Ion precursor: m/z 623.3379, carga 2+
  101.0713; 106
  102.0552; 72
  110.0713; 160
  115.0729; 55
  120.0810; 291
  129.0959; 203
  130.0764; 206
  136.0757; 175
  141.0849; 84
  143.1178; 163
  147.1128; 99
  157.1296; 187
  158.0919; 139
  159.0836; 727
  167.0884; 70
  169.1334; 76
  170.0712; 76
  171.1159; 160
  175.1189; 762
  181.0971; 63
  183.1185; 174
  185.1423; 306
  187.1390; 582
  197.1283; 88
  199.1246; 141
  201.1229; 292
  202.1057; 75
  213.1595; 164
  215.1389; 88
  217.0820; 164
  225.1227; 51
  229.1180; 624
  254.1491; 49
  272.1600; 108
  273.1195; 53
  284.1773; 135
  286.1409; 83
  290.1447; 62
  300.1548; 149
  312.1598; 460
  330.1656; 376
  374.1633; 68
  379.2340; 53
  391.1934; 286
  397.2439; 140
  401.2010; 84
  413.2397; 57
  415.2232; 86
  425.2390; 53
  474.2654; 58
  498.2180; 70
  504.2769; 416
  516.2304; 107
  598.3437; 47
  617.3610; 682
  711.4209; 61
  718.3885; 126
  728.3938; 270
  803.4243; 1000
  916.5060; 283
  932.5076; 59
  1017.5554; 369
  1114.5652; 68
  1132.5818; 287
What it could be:
* IDTIE[Carbamidomethyl]IITDR (90%)
Monoisotopic mass: 1244.6612 Da
Bond coverage: 9 of 9
Source protein: Heterogeneous nuclear ribonucleoproteins A2/B1 (HNRNPA2B1, P22626)
Location: 138-147
Neutral mass: 1244.661 Da
Peaks accounted for: y_1 175.1189, y_2 290.1447, y_3 391.1934, y_4 504.2769, y_5 617.3610, y_6 803.4243, y_7 916.5060, y_8 1017.5554, y_9 1132.5818, b_2 229.1180, b_3 330.1656, y_1-NH3 158.0919, y_2-NH3 273.1195, y_3-NH3 374.1633, y_9-H2O 1114.5652, b_4-H2O 425.2390, a_2 201.1229, TI-H2O internal 197.1283, TI internal 215.1389, DT internal 217.0820, IE[Carbamidomethyl]-CO internal 272.1600, IE[Carbamidomethyl] internal 300.1548, TIE[Carbamidomethyl] internal 401.2010, IE[Carbamidomethyl]I internal 413.2397, DTIE[Carbamidomethyl] internal 516.2304

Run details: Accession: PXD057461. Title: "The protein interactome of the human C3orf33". The sample was sourced from Homo sapiens. Recorded for this sample: strain: U2OS; material: cells; genotype: stable expression of 3xFlag-tagged C3orf33; treatment: anti-Flag affinity purification; medium: DMEM high glucose with 10% FBS; extract: anti-Flag bead eluate (3xFlag peptide competition). Cleavage enzyme: trypsin. The peptides were measured on Q Exactive.